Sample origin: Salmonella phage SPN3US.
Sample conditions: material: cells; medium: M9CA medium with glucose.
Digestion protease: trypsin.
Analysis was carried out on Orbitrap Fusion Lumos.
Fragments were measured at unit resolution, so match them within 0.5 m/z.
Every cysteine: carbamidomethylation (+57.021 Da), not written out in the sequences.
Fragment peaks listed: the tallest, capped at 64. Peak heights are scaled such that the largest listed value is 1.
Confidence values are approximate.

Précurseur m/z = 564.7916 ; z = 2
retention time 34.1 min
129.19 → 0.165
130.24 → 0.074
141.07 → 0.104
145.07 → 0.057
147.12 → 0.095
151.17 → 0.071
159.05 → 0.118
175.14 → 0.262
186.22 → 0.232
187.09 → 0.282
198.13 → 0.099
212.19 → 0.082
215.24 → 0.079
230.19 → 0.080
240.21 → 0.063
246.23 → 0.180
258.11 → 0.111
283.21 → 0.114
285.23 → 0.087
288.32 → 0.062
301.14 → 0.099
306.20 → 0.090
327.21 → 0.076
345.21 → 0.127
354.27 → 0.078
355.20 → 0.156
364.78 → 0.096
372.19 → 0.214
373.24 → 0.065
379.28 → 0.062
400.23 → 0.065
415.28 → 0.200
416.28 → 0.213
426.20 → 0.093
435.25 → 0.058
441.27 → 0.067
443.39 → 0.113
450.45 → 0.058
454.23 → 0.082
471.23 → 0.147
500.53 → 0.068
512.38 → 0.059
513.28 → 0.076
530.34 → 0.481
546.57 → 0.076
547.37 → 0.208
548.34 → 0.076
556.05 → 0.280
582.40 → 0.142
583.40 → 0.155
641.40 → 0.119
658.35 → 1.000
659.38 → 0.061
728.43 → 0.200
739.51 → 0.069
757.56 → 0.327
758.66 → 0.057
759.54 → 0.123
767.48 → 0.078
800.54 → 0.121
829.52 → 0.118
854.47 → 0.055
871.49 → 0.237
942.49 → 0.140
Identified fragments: 175.14 (y1), 246.23 (y2), 345.21 (y3), 416.28 (y4), 530.34 (y5), 658.35 (y6), 757.56 (y7), 379.28 (y7^2), 871.49 (y8), 942.49 (y9), 187.09 (b2), 258.11 (b3), 372.19 (b4), 471.23 (b5), 327.21 (y3-18), 512.38 (y5-18), 513.28 (y5-17), 641.40 (y6-17), 739.51 (y7-18), 854.47 (y8-17), 240.21 (b3-18), 354.27 (b4-18), 355.20 (b4-17), 454.23 (b5-17), 767.48 (b8-17), 159.05 (a2), 230.19 (a3), 556.05 (parent-18^2), 373.24 (b4 iso1), 659.38 (y6 iso1), 758.66 (y7 iso1)
Top hit: ADANVQNAVAR
Probability correct: 0.99
Molecular formula: C45H77N17O17
Calculated monoisotopic mass: 1127.5683 Da
Error: +0.3 ppm
Share of listed intensity explained: 60%
Bonds covered: 9 of 10
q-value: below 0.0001
Observed mass: 1127.569 Da
Order not fixed by the main ion series: A1-D2